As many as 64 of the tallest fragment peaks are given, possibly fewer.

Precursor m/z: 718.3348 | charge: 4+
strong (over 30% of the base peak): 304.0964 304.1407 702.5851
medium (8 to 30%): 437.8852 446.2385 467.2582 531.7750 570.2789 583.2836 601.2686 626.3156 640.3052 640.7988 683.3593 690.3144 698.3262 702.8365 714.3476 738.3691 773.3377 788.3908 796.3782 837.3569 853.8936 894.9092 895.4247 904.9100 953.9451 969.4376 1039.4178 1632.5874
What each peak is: y4 = 446.2385; y6 = 690.3144; y7 = 837.3569; y10^2 = 583.2836; y11^2 = 640.7988; y14^2 = 796.3782; y16^2 = 904.9100; y17^2 = 969.4376; b4 = 570.2789; b5 = 683.3593; b7^2 = 467.2582; b8^2 = 531.7750; b10^2 = 640.3052; b12^2 = 738.3691; b15-H2O^2 = 894.9092; b15-NH3^2 = 895.4247
Suggested sequence: FRHELIHEGC[+57.0215]PVDDTVKM[+15.9949]EDSPSR (90%)
Calculated monoisotopic mass: 2869.3123 Da
Precursor error: -0.8 ppm
Share of listed intensity explained: 43%
Bond coverage: 11 of 23

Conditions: Organism of origin: Pocillopora acuta. The sample: material: whole larvae (pool of 10); time: planula larva. The protease used was trypsin. Fragmentation: HCD; instrument: Q Exactive HF.